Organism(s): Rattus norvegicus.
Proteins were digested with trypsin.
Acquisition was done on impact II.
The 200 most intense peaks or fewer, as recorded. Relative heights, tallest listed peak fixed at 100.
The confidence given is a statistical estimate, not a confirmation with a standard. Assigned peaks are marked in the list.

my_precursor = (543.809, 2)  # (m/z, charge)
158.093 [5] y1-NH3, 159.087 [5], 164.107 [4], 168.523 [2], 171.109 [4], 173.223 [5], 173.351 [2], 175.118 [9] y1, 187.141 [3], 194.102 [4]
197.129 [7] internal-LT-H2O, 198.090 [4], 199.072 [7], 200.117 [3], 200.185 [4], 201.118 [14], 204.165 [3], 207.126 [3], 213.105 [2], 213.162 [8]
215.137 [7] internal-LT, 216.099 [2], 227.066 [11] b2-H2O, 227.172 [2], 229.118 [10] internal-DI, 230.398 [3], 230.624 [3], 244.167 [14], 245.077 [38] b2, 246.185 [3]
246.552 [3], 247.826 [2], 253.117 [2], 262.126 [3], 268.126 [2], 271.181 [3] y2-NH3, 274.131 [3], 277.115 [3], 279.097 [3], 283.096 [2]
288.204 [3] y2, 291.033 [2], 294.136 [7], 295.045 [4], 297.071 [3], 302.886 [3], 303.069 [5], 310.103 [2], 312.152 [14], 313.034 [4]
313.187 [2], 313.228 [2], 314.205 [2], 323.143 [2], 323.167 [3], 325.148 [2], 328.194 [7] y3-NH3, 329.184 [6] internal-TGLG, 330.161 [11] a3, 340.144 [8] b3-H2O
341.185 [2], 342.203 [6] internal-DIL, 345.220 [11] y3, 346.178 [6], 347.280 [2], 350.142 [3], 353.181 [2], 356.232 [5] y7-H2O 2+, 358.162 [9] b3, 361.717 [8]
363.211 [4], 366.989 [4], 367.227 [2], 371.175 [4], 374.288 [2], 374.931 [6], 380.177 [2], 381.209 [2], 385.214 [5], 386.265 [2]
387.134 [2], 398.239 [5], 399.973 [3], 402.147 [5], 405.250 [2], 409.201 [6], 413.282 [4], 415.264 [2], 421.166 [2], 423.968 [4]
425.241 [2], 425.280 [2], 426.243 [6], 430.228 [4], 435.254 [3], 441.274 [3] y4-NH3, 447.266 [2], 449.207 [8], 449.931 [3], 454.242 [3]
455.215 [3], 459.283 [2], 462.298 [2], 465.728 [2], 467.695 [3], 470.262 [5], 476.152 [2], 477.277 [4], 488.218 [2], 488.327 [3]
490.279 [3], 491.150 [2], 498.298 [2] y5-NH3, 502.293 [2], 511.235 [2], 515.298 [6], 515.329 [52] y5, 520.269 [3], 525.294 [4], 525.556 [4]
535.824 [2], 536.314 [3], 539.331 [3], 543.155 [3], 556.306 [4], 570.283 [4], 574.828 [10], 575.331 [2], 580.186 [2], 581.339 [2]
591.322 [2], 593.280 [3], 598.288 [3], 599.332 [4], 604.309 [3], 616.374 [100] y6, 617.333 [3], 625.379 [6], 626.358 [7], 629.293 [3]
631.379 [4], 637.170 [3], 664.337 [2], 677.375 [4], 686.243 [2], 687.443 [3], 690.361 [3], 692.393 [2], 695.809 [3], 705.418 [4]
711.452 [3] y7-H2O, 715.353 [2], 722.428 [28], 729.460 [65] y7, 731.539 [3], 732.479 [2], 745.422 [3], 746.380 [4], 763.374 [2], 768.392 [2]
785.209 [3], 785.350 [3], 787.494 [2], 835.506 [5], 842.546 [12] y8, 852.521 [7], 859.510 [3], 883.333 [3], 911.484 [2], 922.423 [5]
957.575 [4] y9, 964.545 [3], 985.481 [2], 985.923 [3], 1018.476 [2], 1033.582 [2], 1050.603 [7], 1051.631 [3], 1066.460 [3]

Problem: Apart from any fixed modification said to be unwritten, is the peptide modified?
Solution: Nope.

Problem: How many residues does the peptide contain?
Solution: It has 10 residues.

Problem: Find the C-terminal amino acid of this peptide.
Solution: Residue: arginine (R).

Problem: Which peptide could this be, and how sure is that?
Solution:
- EDILTGLGLR (confidence 0.99)

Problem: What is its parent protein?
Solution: Haloacid dehalogenase-like hydrolase domain-containing protein 3 (Hdhd3, A6J7V3), residues 142 to 151.

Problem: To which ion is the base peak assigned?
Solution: Identity of m/z 616.374: y6 - the last 6 residues (TGLGLR), charge 1+.

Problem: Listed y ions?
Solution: y1, y2, y3, y5, y6, y7, y8 and y9.